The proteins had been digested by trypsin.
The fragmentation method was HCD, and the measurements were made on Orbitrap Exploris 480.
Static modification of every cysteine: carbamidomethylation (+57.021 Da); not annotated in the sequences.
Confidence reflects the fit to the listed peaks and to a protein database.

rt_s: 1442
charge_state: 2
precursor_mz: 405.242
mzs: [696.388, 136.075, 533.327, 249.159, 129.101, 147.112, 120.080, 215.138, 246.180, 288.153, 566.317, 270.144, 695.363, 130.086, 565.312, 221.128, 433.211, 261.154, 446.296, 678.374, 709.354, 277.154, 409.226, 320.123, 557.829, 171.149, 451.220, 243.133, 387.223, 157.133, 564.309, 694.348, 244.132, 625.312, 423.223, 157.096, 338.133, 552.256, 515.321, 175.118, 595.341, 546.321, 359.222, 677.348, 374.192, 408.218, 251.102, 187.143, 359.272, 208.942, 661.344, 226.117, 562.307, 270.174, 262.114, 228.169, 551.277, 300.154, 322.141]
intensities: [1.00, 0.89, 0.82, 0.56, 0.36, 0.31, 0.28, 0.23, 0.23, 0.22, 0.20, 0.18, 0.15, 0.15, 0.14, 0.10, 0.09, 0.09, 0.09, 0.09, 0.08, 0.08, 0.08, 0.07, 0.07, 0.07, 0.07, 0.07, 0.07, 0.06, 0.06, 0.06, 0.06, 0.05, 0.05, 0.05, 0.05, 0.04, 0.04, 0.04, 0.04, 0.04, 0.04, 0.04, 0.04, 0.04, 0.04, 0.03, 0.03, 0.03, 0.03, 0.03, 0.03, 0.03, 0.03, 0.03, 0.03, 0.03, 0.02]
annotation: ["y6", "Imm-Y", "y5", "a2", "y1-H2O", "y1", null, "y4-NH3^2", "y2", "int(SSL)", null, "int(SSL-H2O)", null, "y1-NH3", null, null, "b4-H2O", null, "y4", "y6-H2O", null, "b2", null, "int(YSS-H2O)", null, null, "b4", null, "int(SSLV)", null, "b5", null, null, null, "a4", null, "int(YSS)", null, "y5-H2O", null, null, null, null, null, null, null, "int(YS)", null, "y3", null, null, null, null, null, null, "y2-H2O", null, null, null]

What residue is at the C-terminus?
K = lysine.

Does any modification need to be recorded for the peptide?
None.

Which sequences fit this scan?
IYSSLVK [near certain]

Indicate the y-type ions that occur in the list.
y1, y2, y3, y4, y5 and y6.